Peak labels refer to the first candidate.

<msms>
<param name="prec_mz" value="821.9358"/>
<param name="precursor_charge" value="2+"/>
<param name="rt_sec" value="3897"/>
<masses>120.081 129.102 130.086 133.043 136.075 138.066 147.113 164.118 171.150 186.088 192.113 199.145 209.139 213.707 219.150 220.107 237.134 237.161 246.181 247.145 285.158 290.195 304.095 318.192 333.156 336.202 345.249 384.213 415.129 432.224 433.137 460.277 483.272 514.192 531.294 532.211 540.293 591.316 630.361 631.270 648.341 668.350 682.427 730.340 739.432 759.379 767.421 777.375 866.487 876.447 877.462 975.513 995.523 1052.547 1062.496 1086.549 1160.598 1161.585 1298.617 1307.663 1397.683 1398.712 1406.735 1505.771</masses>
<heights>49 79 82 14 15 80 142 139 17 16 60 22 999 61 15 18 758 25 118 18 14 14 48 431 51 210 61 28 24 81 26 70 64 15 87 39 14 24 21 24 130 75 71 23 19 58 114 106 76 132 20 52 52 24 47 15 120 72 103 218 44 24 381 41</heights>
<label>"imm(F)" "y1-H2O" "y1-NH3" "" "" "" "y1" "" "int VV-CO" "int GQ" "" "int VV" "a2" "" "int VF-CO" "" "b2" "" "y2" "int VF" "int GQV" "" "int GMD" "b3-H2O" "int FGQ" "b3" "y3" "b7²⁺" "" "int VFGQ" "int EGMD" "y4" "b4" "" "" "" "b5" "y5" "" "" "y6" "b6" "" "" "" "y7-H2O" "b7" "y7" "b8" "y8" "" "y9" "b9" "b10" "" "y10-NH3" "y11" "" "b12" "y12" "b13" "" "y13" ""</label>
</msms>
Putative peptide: HVVFGQVVEGMDVVK
Probability: 99%
Formula: C74H119N19O21S; Calculated monoisotopic mass: 1641.8549 Da; Precursor error: +1.3 ppm; Intensity explained: 84%; Cleavages seen: 13 of 14; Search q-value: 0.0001; Observed mass: 1641.857 Da; Order not fixed by the main ion series: H1-V2

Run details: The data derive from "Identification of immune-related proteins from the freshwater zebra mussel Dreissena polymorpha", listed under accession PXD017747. Organism: Dreissena polymorpha. Digestion: trypsin. For these measurements the instrument was Q Exactive HF.